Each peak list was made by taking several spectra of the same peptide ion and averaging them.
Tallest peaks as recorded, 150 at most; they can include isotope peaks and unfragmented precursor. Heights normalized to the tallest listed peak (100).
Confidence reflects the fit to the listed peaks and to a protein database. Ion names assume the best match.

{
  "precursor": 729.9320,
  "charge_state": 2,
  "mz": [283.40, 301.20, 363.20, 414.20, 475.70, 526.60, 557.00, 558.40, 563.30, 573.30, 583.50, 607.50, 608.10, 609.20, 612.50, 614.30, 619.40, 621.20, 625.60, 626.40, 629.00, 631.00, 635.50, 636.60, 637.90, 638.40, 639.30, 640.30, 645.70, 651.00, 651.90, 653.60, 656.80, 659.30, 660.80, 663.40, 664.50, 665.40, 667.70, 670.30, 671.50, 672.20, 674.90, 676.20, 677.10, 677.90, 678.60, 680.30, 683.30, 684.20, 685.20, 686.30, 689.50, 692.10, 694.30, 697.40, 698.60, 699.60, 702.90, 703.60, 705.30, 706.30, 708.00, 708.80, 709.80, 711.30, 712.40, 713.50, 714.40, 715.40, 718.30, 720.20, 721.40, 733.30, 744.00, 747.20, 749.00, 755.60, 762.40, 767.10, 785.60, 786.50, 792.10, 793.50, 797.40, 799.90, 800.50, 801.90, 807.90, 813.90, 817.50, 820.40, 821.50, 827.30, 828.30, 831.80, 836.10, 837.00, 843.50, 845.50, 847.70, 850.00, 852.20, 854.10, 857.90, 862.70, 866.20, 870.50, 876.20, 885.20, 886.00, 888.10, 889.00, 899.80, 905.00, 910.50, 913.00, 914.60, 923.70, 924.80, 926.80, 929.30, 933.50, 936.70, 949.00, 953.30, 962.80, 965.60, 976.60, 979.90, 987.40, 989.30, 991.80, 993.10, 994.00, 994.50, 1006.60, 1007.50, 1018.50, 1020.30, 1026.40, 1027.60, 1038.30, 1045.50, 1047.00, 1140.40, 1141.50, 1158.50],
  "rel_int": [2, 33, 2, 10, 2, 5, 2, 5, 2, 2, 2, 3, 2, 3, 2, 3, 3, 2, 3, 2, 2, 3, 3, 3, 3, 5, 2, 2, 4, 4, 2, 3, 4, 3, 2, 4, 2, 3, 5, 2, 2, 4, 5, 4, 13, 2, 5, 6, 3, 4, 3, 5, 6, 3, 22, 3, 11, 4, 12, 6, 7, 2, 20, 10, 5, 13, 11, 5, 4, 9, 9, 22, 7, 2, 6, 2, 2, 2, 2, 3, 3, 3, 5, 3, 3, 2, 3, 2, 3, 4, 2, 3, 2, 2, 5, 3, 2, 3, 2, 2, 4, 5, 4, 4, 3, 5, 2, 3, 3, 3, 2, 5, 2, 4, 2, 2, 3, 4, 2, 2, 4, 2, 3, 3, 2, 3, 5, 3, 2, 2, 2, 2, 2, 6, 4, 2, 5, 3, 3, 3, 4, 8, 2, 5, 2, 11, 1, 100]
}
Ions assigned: 301.20 y3, 414.20 y4, 614.30 y6, 715.40 y7, 933.50 y9, 1045.50 b10, 1158.50 b11, 1027.60 b10-H2O
Candidates:
1. LVEAIFATSIIPGK	90%
Calculated monoisotopic mass: 1457.8494 Da
Protein: Phosphoinositide 3-phosphatase (SPAC19A8.03, O13819)
Location: 224-237
Protein's organism: Schizosaccharomyces pombe
Order not shown by the fragments: L1-I5, F6-A7, S9-I10, P12-K14

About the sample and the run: Sample species: Schizosaccharomyces pombe. Fragmentation by CID. The fragment scans are low resolution (about ±0.5 m/z).